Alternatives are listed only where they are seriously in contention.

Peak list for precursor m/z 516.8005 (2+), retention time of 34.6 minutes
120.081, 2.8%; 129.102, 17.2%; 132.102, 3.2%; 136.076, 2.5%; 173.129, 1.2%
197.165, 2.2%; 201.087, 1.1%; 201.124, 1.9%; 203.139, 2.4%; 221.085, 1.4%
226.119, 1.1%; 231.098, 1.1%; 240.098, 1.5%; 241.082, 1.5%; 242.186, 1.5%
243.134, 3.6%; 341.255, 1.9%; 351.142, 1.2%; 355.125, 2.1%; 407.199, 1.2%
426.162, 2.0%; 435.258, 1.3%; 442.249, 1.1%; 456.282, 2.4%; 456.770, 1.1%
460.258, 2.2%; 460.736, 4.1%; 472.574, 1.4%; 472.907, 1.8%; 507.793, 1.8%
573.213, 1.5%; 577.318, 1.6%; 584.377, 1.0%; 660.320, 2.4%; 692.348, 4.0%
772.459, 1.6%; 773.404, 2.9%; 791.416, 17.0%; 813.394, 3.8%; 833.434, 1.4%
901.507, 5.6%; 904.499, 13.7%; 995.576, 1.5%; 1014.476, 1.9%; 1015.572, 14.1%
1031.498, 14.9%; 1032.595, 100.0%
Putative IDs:
#1 KLVDKSTEL (confidence 0.99)
Chemical formula: C45H81N11O16
Calculated monoisotopic mass: 1031.5863 Da
Protein match: Collagen alpha-3(VI) chain (COL6A3, P12111)
Residues the ladder does not order: S6-T7
Fragment ions: 132.102 y1; 242.186 b2; 243.134 y2-H2O; 341.255 b3; 442.249 b8-H2O++; 456.282 b4; 507.793 precursor-H2O++; 577.318 y5; 584.377 b5; 692.348 y6; 772.459 b7; 773.404 y7-H2O; 791.416 y7; 901.507 b8; 904.499 y8; 1032.595 precursor

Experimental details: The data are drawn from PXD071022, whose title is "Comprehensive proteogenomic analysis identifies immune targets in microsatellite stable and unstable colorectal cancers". Taxonomy: Homo sapiens. Sample details: material: primary tumor tissue (colon); clinical group: colorectal signet ring cell carcinoma; extract: HLA class I peptides (W6/32 immunoprecipitation). No enzymatic digestion preceded the measurement of these peptides. MS instrument: Orbitrap Ascend.